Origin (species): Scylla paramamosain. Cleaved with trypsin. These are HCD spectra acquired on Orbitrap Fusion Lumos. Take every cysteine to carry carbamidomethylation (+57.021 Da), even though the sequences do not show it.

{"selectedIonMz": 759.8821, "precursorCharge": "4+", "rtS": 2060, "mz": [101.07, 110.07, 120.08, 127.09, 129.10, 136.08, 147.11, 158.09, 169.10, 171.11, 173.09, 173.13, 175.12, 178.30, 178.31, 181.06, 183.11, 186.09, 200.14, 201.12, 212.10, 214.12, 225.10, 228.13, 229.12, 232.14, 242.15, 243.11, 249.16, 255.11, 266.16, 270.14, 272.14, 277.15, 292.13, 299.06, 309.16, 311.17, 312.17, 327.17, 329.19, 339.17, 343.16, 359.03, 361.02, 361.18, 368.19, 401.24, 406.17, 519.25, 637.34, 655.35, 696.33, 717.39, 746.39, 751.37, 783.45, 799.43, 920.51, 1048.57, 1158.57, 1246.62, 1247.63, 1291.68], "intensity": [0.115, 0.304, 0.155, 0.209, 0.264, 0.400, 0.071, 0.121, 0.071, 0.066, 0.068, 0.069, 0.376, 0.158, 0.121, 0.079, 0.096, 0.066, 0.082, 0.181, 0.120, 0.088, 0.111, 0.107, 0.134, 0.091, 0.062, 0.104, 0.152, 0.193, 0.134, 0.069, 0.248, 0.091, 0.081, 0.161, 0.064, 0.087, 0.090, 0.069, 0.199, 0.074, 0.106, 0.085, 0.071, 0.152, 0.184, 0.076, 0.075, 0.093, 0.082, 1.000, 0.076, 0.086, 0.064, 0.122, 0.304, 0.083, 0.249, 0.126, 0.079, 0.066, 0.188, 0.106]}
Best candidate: IYQNIQDGSLDLNAAESGVQHKPTQPGR
How sure: strong
Molecular formula: C129H206N40O45; Calculated mass: 3035.5061 Da; Precursor error: -2.2 ppm; Explained intensity: 59%; Bonds covered: 11 of 27; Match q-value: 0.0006; Precursor neutral mass: 3035.499 Da
Annotated peaks:
m/z 101.07: immonium Q
m/z 110.07: immonium H
m/z 136.08: immonium Y
m/z 158.09: y1-NH3+
m/z 173.13: internal-SL-CO
m/z 175.12: y1+
m/z 183.11: internal-SL-H2O
m/z 186.09: internal-NA
m/z 200.14: internal-NI-CO
m/z 201.12: internal-SL
m/z 228.13: internal-NI
m/z 229.12: internal-LD
m/z 232.14: y2+
m/z 242.15: internal-IQ
m/z 243.11: internal-QN
m/z 249.16: a2+
m/z 266.16: internal-HK
m/z 277.15: b2+
m/z 292.13: internal-YQ
m/z 309.16: internal-PTQ-H2O
m/z 312.17: y3-NH3+
m/z 327.17: internal-PTQ
m/z 329.19: y3+
m/z 343.16: internal-DLN
m/z 406.17: internal-YQN
m/z 519.25: b4+
m/z 637.34: y6-H2O+
m/z 655.35: y6+
m/z 746.39: y14++
m/z 783.45: y7+
m/z 920.51: y8+
m/z 1048.57: y9+
m/z 1291.68: y12+